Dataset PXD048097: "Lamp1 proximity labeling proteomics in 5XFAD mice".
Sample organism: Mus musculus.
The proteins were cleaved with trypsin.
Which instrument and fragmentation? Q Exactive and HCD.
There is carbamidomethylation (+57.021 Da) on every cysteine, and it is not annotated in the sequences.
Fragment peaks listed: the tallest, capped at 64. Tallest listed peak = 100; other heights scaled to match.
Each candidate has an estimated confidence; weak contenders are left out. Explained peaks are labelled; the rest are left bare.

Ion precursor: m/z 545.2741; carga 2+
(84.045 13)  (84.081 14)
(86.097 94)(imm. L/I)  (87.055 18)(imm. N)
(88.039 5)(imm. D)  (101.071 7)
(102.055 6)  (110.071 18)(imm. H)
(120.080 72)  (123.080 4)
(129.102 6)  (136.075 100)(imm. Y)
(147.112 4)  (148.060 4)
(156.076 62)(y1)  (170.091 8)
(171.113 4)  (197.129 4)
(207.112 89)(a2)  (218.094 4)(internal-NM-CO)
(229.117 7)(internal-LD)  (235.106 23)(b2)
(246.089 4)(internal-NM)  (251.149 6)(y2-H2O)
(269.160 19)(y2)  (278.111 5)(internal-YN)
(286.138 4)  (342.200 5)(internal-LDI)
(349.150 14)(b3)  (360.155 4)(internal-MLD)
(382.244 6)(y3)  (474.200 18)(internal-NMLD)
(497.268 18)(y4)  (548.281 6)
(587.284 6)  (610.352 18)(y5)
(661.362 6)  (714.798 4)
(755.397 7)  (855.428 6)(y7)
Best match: AYNMLDIIH
P(correct): 0.99
Competing matches: n/a
Mods: none
Molecular formula: C49H76N12O14S
Error: +1.1 ppm
Protein: Propionyl-CoA carboxylase beta chain, mitochondrial (Pccb, Q99MN9)
Residues: 315-323
Species: Mus musculus
Precursor neutral mass: 1088.534 Da
Cleavage: one end was not made by the enzyme